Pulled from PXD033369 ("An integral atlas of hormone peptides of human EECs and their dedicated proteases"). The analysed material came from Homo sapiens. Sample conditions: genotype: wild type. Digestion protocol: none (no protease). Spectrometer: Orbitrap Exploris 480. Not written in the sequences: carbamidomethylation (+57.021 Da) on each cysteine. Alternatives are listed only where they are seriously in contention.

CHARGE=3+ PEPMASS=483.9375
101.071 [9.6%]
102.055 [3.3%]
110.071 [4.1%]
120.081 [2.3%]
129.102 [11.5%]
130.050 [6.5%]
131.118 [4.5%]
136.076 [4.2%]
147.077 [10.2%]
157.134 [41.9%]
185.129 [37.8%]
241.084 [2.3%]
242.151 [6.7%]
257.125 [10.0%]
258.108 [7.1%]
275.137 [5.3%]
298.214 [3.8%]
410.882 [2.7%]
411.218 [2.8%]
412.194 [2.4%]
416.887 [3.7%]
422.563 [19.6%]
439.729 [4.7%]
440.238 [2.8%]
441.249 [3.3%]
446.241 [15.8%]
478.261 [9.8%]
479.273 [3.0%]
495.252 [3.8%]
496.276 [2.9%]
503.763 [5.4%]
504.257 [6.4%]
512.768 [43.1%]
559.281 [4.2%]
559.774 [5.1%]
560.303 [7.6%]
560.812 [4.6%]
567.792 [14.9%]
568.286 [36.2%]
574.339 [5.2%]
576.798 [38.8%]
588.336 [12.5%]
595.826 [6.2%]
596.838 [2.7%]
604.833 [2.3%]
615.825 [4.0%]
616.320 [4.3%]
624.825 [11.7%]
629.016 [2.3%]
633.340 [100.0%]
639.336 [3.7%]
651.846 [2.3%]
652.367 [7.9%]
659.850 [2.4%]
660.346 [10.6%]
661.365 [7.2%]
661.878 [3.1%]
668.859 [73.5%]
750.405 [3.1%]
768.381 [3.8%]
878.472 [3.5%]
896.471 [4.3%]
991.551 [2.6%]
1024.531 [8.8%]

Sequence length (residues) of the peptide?
Number of residues: 13.

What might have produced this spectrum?
LALQGAKERAHQQ, 99%

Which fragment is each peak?
y1 147.077
y2 275.137
y3 412.194
y5 639.336
y6 768.381
y7 896.471
y9 1024.531
y9^2 512.768
y10^2 576.798
y11^2 633.340
y11^3 422.563
y12^2 668.859
y12^3 446.241
b2 185.129
b3 298.214
b11^2 588.336
b12^2 652.367
y1-NH3 130.050
y2-H2O 257.125
y2-NH3 258.108
y7-H2O^2 439.729
y9-H2O^2 503.763
y9-NH3^2 504.257
y10-H2O^2 567.792
y10-NH3^2 568.286
y11-NH3^2 624.825
y12-H2O^2 659.850
y12-NH3^2 660.346
a2 157.134
precursor-NH3^3 478.261
int(LQ) 242.151
immonium Q 101.071
immonium E 102.055
immonium H 110.071